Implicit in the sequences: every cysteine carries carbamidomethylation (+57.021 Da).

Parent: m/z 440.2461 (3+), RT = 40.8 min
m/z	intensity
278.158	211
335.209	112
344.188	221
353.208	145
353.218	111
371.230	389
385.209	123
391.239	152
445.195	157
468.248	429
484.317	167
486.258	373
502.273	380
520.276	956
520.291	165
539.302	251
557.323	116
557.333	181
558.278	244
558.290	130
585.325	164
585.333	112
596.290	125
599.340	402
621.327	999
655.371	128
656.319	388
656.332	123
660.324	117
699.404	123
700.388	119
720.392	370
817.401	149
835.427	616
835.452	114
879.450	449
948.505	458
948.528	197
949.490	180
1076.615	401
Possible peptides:
1. LEKIDVTELMK (99%)
Precursor error: -3.7 ppm; Bond coverage: 8 of 10; Protein's organism: Chryseobacterium nematophagum; Residues whose order the peaks leave open: L1-E2, M10-K11
Interpreted peaks:
278.158	211	y2
335.209	112	n/a
344.188	221	n/a
353.208	145	n/a
353.218	111	b3-H2O
371.230	389	b3
385.209	123	n/a
391.239	152	y3
445.195	157	internal DVTE
468.248	429	n/a
484.317	167	b4
486.258	373	internal EKID
502.273	380	y4-H2O
520.276	956	y4
520.291	165	n/a
539.302	251	n/a
557.323	116	n/a
557.333	181	n/a
558.278	244	n/a
558.290	130	n/a
585.325	164	n/a
585.333	112	n/a
596.290	125	n/a
599.340	402	b5
621.327	999	y5
655.371	128	n/a
656.319	388	n/a
656.332	123	n/a
660.324	117	n/a
699.404	123	n/a
700.388	119	n/a
720.392	370	y6
817.401	149	y7-H2O
835.427	616	y7
835.452	114	n/a
879.450	449	n/a
948.505	458	y8
948.528	197	n/a
949.490	180	n/a
1076.615	401	y9

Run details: The sample was obtained from Chryseobacterium nematophagum. Cleaved with trypsin. The spectra were recorded on timsTOF HT.